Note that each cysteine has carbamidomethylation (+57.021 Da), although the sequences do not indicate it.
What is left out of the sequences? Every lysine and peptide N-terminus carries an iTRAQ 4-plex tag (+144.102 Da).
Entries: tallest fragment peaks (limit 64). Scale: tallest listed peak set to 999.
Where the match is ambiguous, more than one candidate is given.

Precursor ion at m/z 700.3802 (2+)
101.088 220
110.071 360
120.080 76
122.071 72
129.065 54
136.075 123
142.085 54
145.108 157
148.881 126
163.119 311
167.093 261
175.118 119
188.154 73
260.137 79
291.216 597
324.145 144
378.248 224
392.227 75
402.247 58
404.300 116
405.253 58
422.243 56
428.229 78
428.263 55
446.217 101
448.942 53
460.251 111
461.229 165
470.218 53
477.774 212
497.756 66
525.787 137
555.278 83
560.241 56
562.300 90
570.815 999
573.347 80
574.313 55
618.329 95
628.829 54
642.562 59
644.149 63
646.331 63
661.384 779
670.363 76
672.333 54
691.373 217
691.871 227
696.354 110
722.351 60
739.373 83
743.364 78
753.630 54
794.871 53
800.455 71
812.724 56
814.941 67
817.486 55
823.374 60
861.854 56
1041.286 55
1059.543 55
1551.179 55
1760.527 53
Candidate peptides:
  DWHRPCLK	almost certain, 99%
Modified residues: only the fixed ones
Calculated monoisotopic mass: 1398.7434 Da
Error: +1.7 ppm
Share of listed intensity explained: 52%
Bonds covered: 6 of 7
Source protein: Cysteine-rich protein 1 (CRIP1, P50238)
Location: 23-30
Species: Homo sapiens
Annotation:
101.088 220 unassigned
110.071 360 Imm-H
120.080 76 unassigned
122.071 72 unassigned
129.065 54 unassigned
136.075 123 unassigned
142.085 54 unassigned
145.108 157 cleaved tag
148.881 126 unassigned
163.119 311 unassigned
167.093 261 unassigned
175.118 119 unassigned
188.154 73 unassigned
260.137 79 b1
291.216 597 y1
324.145 144 internal WH
378.248 224 unassigned
392.227 75 unassigned
402.247 58 unassigned
404.300 116 y2
405.253 58 unassigned
422.243 56 unassigned
428.229 78 unassigned
428.263 55 unassigned
446.217 101 b2
448.942 53 unassigned
460.251 111 unassigned
461.229 165 unassigned
470.218 53 unassigned
477.774 212 y6^2+
497.756 66 unassigned
525.787 137 unassigned
555.278 83 b7^2+
560.241 56 unassigned
562.300 90 y7-NH3^2+
570.815 999 y7^2+
573.347 80 unassigned
574.313 55 unassigned
618.329 95 unassigned
628.829 54 unassigned
642.562 59 unassigned
644.149 63 unassigned
646.331 63 unassigned
661.384 779 y4
670.363 76 unassigned
672.333 54 unassigned
691.373 217 prec-H2O^2+
691.871 227 prec-NH3^2+
696.354 110 unassigned
722.351 60 b4-NH3
739.373 83 b4
743.364 78 unassigned
753.630 54 unassigned
794.871 53 unassigned
800.455 71 y5-NH3
812.724 56 unassigned
814.941 67 unassigned
817.486 55 y5
823.374 60 unassigned
861.854 56 unassigned
1041.286 55 unassigned
1059.543 55 unassigned
1551.179 55 unassigned
1760.527 53 unassigned

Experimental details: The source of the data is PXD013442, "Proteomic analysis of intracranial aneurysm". Source organism: Homo sapiens. Experimental condition: material: brain vessel tissue; groups in itraq mix: control and three intracranial aneurysm subgroups (pooled). The digesting enzyme was trypsin. Peptides were fragmented with HCD and the spectra were recorded on LTQ Orbitrap.